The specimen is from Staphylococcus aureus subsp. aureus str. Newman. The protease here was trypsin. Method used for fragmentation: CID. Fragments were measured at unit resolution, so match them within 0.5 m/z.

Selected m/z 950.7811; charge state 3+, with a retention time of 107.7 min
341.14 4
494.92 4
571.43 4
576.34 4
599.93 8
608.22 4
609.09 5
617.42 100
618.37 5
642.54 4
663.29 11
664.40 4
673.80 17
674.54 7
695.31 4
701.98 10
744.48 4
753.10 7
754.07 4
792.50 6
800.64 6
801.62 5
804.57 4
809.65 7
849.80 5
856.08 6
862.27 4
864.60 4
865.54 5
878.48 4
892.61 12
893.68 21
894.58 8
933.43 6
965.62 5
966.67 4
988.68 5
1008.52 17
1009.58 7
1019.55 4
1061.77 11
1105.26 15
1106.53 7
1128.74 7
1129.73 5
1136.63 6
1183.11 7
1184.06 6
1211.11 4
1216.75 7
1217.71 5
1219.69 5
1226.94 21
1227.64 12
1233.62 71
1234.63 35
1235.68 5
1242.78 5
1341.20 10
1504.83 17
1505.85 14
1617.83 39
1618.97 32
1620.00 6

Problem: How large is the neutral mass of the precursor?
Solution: With 1.00728 as the proton mass, (m/z − 1.00728) × 3 = 2849.321 Da.

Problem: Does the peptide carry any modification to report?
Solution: The answer is no.

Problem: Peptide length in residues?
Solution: A total of 25 residues.

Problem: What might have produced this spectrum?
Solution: GLDISGVSHVYNFDIPQDTESYTHR, near certain

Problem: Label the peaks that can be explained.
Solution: 617.42 [y10++]; 1233.62 [y10]; 1617.83 [b15]; 1234.63 [y10 13C]; 1618.97 [b15 13C]; 893.68 [y7]; 1226.94 [y21++]; 1008.52 [y8]; 1504.83 [b14]; 673.80 [y11++]; 1105.26 [y18++]; 1505.85 [b14 13C]; 663.29 [y5]; 1061.77 [y17++]; 894.58 [y7 13C]; 753.10 [b14++]; 1128.74 [b11]; 1183.11 [y20++]; 1009.58 [y8 13C]; 809.65 [b15++]; 792.50 [y6]; 1136.63 [y9]; 1219.69 [b22++]; 1242.78 [b12]; 1129.73 [b11 13C]; 965.62 [b10]; 862.27 [y14++]; 664.40 [y5 13C]; 576.34 [y4]; 642.54 [b7]

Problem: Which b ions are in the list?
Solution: b7, b10, b11, b12, b14, b15 and b22.